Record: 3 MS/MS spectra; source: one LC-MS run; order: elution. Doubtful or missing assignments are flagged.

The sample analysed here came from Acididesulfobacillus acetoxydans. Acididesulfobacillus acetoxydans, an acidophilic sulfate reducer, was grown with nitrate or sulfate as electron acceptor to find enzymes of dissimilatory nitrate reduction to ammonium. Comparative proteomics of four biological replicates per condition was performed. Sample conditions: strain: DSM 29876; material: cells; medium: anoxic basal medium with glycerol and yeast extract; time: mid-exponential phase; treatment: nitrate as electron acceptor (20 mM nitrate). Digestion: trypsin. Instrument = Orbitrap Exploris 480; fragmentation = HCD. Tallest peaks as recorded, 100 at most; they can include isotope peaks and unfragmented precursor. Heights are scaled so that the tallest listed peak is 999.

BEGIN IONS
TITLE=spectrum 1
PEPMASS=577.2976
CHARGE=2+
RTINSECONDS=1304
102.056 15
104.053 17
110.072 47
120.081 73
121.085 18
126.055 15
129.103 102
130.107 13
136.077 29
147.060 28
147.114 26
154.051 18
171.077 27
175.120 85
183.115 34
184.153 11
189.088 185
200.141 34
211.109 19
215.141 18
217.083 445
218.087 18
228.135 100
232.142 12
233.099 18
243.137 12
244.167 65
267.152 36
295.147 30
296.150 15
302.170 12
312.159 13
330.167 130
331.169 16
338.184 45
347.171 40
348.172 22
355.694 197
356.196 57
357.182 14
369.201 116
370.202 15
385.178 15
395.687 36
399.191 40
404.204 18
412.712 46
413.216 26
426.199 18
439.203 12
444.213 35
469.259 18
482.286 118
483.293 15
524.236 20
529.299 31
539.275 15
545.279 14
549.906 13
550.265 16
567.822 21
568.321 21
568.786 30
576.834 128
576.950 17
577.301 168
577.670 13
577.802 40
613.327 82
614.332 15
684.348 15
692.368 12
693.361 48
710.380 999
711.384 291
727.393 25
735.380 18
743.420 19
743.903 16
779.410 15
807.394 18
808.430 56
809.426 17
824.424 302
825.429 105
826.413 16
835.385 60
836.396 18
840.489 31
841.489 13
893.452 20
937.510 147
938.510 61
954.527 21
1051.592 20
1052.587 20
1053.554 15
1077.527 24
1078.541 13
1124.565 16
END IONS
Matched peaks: no assignments
Proposed peptide: no peptide assigned
Neutral mass: 1152.581 Da

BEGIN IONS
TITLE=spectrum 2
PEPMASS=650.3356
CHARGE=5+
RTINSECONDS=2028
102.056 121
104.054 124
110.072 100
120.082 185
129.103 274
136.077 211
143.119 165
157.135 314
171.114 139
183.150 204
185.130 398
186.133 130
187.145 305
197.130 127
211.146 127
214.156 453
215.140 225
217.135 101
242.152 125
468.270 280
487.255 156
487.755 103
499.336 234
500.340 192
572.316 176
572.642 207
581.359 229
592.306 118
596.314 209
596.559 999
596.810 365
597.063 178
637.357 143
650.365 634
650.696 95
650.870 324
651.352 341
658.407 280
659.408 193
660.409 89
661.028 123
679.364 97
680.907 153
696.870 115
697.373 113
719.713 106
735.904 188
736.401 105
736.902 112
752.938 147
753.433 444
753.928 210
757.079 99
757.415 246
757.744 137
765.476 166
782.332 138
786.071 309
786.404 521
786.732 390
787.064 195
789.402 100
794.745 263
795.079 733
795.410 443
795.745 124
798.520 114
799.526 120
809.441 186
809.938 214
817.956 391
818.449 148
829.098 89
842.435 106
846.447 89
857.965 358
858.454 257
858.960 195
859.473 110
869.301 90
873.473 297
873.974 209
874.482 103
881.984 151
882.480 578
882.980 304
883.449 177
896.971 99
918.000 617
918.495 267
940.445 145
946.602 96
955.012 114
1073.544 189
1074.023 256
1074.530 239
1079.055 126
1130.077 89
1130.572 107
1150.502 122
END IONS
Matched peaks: no assignments
Proposed peptide: unidentified
Neutral mass: 3246.642 Da

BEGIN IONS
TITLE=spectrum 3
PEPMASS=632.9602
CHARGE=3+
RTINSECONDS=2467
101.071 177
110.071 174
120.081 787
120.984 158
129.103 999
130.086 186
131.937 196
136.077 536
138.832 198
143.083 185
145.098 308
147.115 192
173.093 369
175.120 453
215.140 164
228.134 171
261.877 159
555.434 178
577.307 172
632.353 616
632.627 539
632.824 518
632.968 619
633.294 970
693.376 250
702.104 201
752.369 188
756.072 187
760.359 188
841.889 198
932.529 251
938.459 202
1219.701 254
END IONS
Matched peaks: no assignments
Proposed peptide: unidentified
Neutral mass: 1895.859 Da